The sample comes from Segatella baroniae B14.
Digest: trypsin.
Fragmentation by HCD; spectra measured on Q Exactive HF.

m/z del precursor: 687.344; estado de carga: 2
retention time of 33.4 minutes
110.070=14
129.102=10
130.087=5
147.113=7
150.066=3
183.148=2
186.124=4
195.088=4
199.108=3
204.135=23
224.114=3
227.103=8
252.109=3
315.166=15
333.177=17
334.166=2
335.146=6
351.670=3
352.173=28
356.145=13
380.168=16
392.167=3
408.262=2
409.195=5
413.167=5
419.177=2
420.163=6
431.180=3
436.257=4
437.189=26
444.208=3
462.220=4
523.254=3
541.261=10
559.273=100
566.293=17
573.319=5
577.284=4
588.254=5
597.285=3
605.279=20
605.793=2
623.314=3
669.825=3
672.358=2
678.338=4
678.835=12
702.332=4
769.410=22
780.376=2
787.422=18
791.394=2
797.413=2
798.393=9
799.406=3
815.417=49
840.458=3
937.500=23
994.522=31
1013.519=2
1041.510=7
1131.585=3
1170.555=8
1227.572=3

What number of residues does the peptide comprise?
14 residues long.

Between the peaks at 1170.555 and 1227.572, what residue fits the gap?
The spacing of 57.017 matches glycine (G), whose residue mass is 57.021.

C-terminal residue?
K = lysine.

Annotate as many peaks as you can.
- 147.113: y1 +K
- 204.135: y2 +G
- 333.177: y3 +E
- 462.220: y4 +E
- 559.273: y5 +P
- 672.358: y6 +I
- 769.410: y7 +P
- 937.500: y9 +PA
- 994.522: y10 +G
- 1131.585: y11 +H
- 566.293: y11++
- 623.314: y12++ +N
- 380.168: b4
- 437.189: b5 +G
- 605.279: b7 +PA
- 702.332: b8 +P
- 351.670: b8++
- 815.417: b9 +I
- 1041.510: b11 +PE
- 1170.555: b12 +E
- 1227.572: b13 +G
- 129.102: y1-H2O
- 130.087: y1-NH3
- 186.124: y2-H2O
- 315.166: y3-H2O
- 444.208: y4-H2O
- 541.261: y5-H2O
- 419.177: b5-H2O
- 420.163: b5-NH3
- 588.254: b7-NH3
- 797.413: b9-H2O
- 798.393: b9-NH3
- 352.173: a4
- 409.195: a5
- 577.284: a7
- 787.422: a9
- 1013.519: a11
- 678.338: p-H2O++
- 678.835: p-NH3++
- 195.088: internal HG
- 199.108: internal PE-CO
- 224.114: internal NH-CO
- 227.103: internal PE
- 252.109: internal NH
- 356.145: internal PEE
- 413.167: internal PEEG
- 110.070: immonium H

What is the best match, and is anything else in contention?
GANHGPAPIPEEGK - 99%

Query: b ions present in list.
b4, b5, b7, b8, b9, b11, b12 and b13.

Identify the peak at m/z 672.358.
The ion at m/z 672.358 is y6, corresponding to the last 6 residues (IPEEGK), charge 1+.

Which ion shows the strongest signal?
The ion observed at m/z 559.273 is y5. It represents the last 5 residues (PEEGK), charge 1+.

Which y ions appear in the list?
y1, y2, y3, y4, y5, y6, y7, y9, y10, y11 and y12.